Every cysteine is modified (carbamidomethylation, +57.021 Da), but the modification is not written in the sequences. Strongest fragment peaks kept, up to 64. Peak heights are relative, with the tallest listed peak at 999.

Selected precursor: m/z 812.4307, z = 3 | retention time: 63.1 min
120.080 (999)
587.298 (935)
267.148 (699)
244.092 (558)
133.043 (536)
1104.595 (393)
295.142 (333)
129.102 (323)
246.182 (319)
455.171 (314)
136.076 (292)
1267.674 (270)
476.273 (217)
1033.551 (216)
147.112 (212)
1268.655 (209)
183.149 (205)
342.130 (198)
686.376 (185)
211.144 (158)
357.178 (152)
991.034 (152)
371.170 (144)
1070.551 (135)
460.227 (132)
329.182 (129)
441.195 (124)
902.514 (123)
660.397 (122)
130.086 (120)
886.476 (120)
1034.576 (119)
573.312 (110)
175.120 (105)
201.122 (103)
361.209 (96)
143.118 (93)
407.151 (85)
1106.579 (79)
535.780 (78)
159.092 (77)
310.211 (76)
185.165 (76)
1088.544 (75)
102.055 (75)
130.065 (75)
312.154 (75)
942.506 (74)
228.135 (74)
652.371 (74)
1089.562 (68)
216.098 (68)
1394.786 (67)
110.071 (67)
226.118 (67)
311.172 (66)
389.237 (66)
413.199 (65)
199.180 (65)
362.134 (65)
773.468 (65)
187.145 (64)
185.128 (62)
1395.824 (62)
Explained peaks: 147.112: y1 +K | 246.182: y2 +V | 361.209: y3 +D | 587.298: y5 +PE | 686.376: y6 +V | 886.476: y8 +SL | 1088.544: y9 +W[Oxidation] | 942.506: y16++ | 991.034: y17++ +P | 295.142: b2 +FF | 455.171: b3 +C | 129.102: y1-H2O | 130.086: y1-NH3 | 1070.551: y9-H2O | 535.780: y9-H2O++ | 267.148: a2 | 183.149: int PI-CO | 201.122: int SL | 211.144: int PI | 310.211: int PIV | 342.130: int PED | 371.170: int CPI | 441.195: int VPED | 102.055: imm(E) | 120.080: imm(F) | 133.043: imm(C(cam)) | 159.092: imm(W)
Call: FFCPIVNLDKLW[Oxidation]SLVPEDVK
Estimated probability: 40%
Close rivals: something unlisted [60%]
Observed mass: 2434.270 Da

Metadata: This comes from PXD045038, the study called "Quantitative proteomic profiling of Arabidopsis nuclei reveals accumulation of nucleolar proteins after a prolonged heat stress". The specimen is from Arabidopsis thaliana. Proteins were cut into peptides with trypsin. Note that the instrument was Q Exactive Plus.